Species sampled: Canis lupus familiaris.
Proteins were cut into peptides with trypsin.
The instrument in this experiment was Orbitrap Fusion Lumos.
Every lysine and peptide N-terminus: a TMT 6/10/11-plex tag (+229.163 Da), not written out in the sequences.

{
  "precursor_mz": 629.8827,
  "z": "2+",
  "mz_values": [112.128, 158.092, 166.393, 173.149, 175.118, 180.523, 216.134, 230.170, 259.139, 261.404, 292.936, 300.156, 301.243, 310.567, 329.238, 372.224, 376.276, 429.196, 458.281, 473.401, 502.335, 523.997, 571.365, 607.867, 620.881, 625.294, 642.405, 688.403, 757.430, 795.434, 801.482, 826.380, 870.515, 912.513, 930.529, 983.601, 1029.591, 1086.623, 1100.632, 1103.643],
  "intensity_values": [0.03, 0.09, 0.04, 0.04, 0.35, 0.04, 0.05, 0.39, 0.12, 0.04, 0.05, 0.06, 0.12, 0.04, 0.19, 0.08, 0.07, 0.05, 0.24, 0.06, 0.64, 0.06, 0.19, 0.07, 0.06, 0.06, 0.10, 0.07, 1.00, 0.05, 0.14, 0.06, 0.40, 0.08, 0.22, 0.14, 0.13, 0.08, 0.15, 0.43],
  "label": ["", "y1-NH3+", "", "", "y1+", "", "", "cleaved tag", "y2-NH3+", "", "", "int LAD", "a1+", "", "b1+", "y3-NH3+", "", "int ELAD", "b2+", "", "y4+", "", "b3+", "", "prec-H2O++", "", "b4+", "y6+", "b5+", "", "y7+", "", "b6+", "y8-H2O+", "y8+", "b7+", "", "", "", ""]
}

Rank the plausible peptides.
VELADLLTR (confidence 0.99)